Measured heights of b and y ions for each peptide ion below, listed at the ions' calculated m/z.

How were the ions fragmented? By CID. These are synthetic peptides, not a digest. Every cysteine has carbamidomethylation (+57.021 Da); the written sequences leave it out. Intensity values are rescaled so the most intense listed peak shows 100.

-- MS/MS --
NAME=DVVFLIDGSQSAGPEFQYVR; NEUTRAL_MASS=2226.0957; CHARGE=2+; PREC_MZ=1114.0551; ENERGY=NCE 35
# mz	abundance	Ion
314.171	1	b3
437.251	8	y3
461.239	3	b4
565.309	12	y4
574.324	8	b5
641.315	1	y11++
684.831	1	y12++
687.408	11	b6
712.378	12	y5
713.341	3	y13++
770.855	1	y14++
802.435	5	b7
827.397	4	y15++
841.420	3	y6
859.456	6	b8
883.939	1	y16++
938.473	42	y7
946.488	13	b9
957.473	9	y17++
995.495	100	y8
1007.007	1	y18++
1056.542	8	y19++
1066.532	32	y9
1074.547	13	b10
1153.564	39	y10
1161.579	17	b11
1232.616	21	b12
1281.622	10	y11
1289.637	20	b13
1368.654	6	y12
1386.690	1	b14
1425.676	14	y13
1515.733	5	b15
1540.703	15	y14
1653.787	5	y15
1662.801	5	b16
1766.871	2	y16
1790.859	6	b17
1913.939	1	y17
1953.923	2	b18

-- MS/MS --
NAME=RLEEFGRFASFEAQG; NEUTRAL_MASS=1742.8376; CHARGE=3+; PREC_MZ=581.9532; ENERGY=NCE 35
# mz	abundance	Ion
200.121	4	b3++
204.098	2	y2
270.192	1	b2
275.135	1	y3
338.177	1	b5++
399.235	1	b3
404.178	1	y4
444.738	2	b7++
518.272	1	b8++
528.278	1	b4
535.257	2	y10++
551.246	5	y5
553.791	13	b9++
597.307	5	b10++
608.791	1	y11++
638.278	1	y6
670.841	12	b11++
673.312	1	y12++
675.346	1	b5
709.315	1	y7
732.367	1	b6
735.362	100	b12++
770.881	51	b13++
794.376	1	y14++
834.910	1	b14++
856.384	1	y8
888.469	1	b7
1012.485	1	y9
1035.537	1	b8
1106.574	1	b9
1345.617	1	y12

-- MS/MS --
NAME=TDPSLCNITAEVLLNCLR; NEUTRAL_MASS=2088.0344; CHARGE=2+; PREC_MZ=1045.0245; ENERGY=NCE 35
# mz	abundance	Ion
314.135	1	b3
401.167	1	b4
448.234	20	y3
514.251	10	b5
544.300	1	y9++
562.277	70	y4
651.366	1	y11++
674.281	11	b6
675.361	67	y5
708.387	1	y12++
788.324	84	b7
788.403	84	y13++
788.445	84	y6
887.513	33	y7
888.461	25	y15++
901.408	61	b8
994.501	4	y17++
1002.456	28	b9
1016.556	42	y8
1073.493	12	b10
1087.593	38	y9
1188.641	100	y10
1202.536	15	b11
1301.604	45	b12
1301.725	45	y11
1414.688	22	b13
1415.767	37	y12
1527.772	28	b14
1575.798	28	y13
1641.815	8	b15
1688.882	6	y14
1775.914	1	y15
1801.846	2	b16
1914.930	6	b17

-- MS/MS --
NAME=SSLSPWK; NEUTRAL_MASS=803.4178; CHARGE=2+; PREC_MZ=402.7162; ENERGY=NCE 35
# mz	abundance	Ion
147.113	15	y1
175.071	30	b2
259.142	1	y4++
288.155	5	b3
315.684	8	y5++
333.192	2	y2
359.200	2	y6++
375.187	10	b4
430.245	21	y3
472.240	1	b5
517.277	58	y4
630.361	100	y5
658.320	4	b6
717.393	4	y6

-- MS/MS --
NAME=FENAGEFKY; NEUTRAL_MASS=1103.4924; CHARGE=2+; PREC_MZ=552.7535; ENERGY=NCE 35
# mz	abundance	Ion
182.081	24	y1
277.118	47	b2
310.176	19	y2
391.161	15	b3
414.698	2	y7++
457.245	27	y3
462.198	31	b4
462.217	31	b8++
479.219	1	y8++
519.220	4	b5
586.287	7	y4
643.309	48	y5
648.262	15	b6
714.346	22	y6
795.331	20	b7
828.389	100	y7
923.426	41	b8
957.431	6	y8

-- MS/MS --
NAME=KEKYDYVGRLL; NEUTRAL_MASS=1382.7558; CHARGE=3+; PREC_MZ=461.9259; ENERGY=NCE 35
# mz	abundance	Ion
132.102	1	y1
201.147	1	y3++
245.186	8	y2
258.145	4	b2
275.155	1	b4++
279.192	22	y5++
332.669	43	b5++
360.724	19	y6++
386.240	4	b3
401.287	6	y3
414.200	32	b6++
418.237	1	y7++
458.309	59	y4
492.245	1	b8++
499.769	1	y8++
549.303	4	b4
557.377	100	y5
563.816	12	y9++
570.296	7	b9++
626.838	12	b10++
628.338	76	y10++
664.330	17	b5
720.440	59	y6
827.393	8	b6
835.467	3	y7
983.483	1	b8
998.531	3	y8

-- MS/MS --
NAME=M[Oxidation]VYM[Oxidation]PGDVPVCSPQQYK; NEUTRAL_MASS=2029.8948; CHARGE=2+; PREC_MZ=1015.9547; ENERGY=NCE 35
# mz	abundance	Ion
310.176	1	y2
410.174	7	b3
438.235	5	y3
505.242	1	y8++
553.769	1	y9++
557.210	17	b4
566.293	1	y4
603.303	1	y10++
654.263	1	b5
663.346	12	y5
689.327	1	y12++
711.284	1	b6
737.853	11	y13++
750.378	9	y6
811.371	9	y14++
826.311	10	b7
892.903	14	y15++
910.409	13	y7
925.379	46	b8
1009.477	1	y8
1022.432	1	b9
1106.530	100	y9
1121.501	6	b10
1205.598	22	y10
1281.531	5	b11
1320.625	3	y11
1368.563	6	b12
1377.647	2	y12
1465.616	1	b13
1474.699	66	y13
1593.675	1	b14
1621.735	6	y14
1721.733	2	b15
1784.798	1	y15
1883.867	1	y16
1884.797	1	b16

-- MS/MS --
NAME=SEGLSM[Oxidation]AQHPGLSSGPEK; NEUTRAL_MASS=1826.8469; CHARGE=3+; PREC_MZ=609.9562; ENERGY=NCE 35
# mz	abundance	Ion
187.108	1	y3++
215.618	1	y4++
217.082	9	b2
259.134	1	y5++
274.103	7	b3
276.155	1	y2
359.193	6	y7++
373.208	1	y3
387.187	5	b4
430.230	1	y4
436.230	4	y9++
474.219	1	b5
479.208	1	b9++
504.759	10	y10++
517.262	1	y5
556.245	1	b11++
568.788	2	y11++
604.294	1	y6
604.307	1	y12++
621.255	1	b6
656.304	1	b13++
677.825	10	y13++
692.292	1	b7
717.378	1	y7
721.341	62	y14++
774.399	4	y8
776.857	1	b16++
777.883	7	y15++
806.393	100	y16++
820.351	2	b8
841.378	1	b17++
870.915	1	y17++
871.452	4	y9
957.409	1	b9
1008.511	1	y10
1054.462	1	b10
1136.569	1	y11
1207.607	1	y12
1224.568	1	b12

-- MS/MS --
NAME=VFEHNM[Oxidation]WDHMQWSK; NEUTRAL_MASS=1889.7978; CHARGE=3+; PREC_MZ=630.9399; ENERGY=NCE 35
# mz	abundance	Ion
234.145	4	y2
247.144	14	b2
257.126	2	b4++
314.148	2	b5++
340.165	1	y5++
376.187	3	b3
408.695	26	y6++
420.224	8	y3
466.208	7	y7++
480.705	5	b7++
513.246	7	b4
538.219	10	b8++
548.283	8	y4
559.248	7	y8++
606.748	10	b9++
627.289	1	b5
672.268	8	b10++
679.323	16	y5
689.787	34	y10++
736.298	18	b11++
758.316	78	y11++
774.324	6	b6
816.382	21	y6
822.838	100	y12++
829.337	9	b12++
872.853	18	b13++
896.372	39	y13++
931.409	6	y7
960.403	2	b7
1075.430	10	b8
1117.488	3	y8
1212.489	1	b9
1264.524	1	y9
1343.530	1	b10
1378.567	1	y10
1471.588	1	b11

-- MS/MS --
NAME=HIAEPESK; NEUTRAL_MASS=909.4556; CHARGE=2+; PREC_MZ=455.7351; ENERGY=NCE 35
# mz	abundance	Ion
147.113	3	y1
226.119	2	b4++
234.145	45	y2
251.150	61	b2
295.145	3	y5++
322.187	12	b3
330.664	2	y6++
363.187	14	y3
382.682	2	b7++
387.206	6	y7++
451.230	7	b4
460.240	9	y4
548.283	7	b5
589.283	4	y5
660.320	100	y6
677.325	67	b6
764.357	5	b7
773.404	17	y7

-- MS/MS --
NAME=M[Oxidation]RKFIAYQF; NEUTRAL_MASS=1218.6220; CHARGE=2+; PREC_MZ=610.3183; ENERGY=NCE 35
# mz	abundance	Ion
294.145	17	y2
304.144	4	b2
346.699	1	b5++
382.218	2	b6++
432.239	5	b3
457.208	12	y3
527.779	75	b8++
528.245	75	y4
536.801	36	y8++
579.307	100	b4
641.329	3	y5
692.391	37	b5
763.428	39	b6
788.398	7	y6
916.493	3	y7
926.492	60	b7
1054.550	2	b8
1072.594	1	y8

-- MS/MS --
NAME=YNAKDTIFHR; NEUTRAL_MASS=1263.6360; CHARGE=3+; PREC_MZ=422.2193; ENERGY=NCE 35
# mz	abundance	Ion
156.593	2	y2++
175.119	9	y1
230.127	21	y3++
278.114	12	b2
286.669	5	y4++
296.640	1	b5++
312.178	19	y2
337.193	22	y5++
347.164	5	b6++
349.151	3	b3
394.706	9	y6++
403.706	13	b7++
458.754	9	y7++
459.246	100	y3
477.240	2	b8++
477.246	2	b4
494.272	40	y8++
545.769	4	b9++
551.294	40	y9++
572.330	9	y4
592.273	12	b5
673.378	5	y5
693.320	22	b6
788.405	5	y6
806.404	8	b7
916.500	1	y7
953.473	1	b8

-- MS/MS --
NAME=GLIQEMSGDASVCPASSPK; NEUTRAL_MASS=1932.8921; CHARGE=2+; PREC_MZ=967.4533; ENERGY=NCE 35
# mz	abundance	Ion
284.197	1	b3
331.198	6	y3
412.255	2	b4
418.230	3	y4
489.267	3	y5
502.247	2	y10++
541.298	4	b5
559.761	2	y11++
586.320	40	y6
588.272	1	y12++
631.788	1	y13++
672.339	8	b6
746.350	100	y7
759.371	10	b7
761.829	3	y15++
816.392	10	b8
825.859	11	y16++
845.419	22	y8
882.401	10	y17++
931.419	17	b9
932.451	56	y9
938.943	2	y18++
1002.456	19	b10
1003.488	30	y10
1089.488	11	b11
1118.515	16	y11
1175.536	37	y12
1188.557	25	b12
1262.568	37	y13
1348.587	22	b13
1393.609	16	y14
1445.640	1	b14
1516.677	5	b15
1522.651	8	y15
1603.709	7	b16
1650.710	1	y16
1690.741	7	b17
1787.794	1	b18

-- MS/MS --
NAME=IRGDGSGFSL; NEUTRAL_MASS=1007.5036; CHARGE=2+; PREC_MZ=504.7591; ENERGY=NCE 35
# mz	abundance	Ion
219.134	46	y2
250.135	1	b5++
270.192	3	b2
322.162	1	b7++
327.214	1	b3
366.202	6	y3
395.696	8	b8++
423.224	1	y4
439.212	56	b9++
442.241	3	b4
448.217	2	y9++
499.262	2	b5
510.256	1	y5
567.277	2	y6
586.294	6	b6
643.316	11	b7
682.304	1	y7
739.326	7	y8
790.384	100	b8
877.416	23	b9
895.427	2	y9